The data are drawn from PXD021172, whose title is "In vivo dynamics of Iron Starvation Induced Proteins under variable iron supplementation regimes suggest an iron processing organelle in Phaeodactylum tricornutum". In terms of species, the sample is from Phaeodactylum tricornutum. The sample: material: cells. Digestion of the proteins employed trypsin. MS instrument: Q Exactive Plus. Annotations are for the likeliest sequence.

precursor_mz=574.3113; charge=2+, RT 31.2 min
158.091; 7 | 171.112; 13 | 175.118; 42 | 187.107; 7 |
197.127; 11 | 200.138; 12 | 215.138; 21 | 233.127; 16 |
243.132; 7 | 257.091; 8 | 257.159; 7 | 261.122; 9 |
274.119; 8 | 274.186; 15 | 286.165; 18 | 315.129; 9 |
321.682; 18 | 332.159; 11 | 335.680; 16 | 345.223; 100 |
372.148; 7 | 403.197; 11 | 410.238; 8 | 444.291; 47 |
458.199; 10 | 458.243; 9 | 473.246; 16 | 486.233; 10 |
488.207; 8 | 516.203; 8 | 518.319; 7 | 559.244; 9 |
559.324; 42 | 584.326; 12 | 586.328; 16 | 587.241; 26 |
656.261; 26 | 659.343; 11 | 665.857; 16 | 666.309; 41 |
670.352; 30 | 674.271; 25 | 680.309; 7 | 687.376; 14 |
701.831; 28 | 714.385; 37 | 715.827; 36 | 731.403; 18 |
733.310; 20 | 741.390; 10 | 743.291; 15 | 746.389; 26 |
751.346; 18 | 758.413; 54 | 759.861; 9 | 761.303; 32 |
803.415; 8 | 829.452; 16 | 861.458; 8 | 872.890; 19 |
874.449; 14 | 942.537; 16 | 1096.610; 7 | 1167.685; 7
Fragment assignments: 175.118 y1 | 274.186 y2 | 559.324 y4 | 687.376 y6 | 261.122 b2 | 874.449 b8 | 158.091 y1-NH3 | 257.159 y2-NH3 | 670.352 y6-NH3 | 335.680 y6-NH3 2+ | 197.127 b2-CH4SO | 233.127 a2
Interpretation: M(+15.99)LTVGAD(+57.02)LVR
Reliability: doubtful, 25%
Observed mass: 1146.608 Da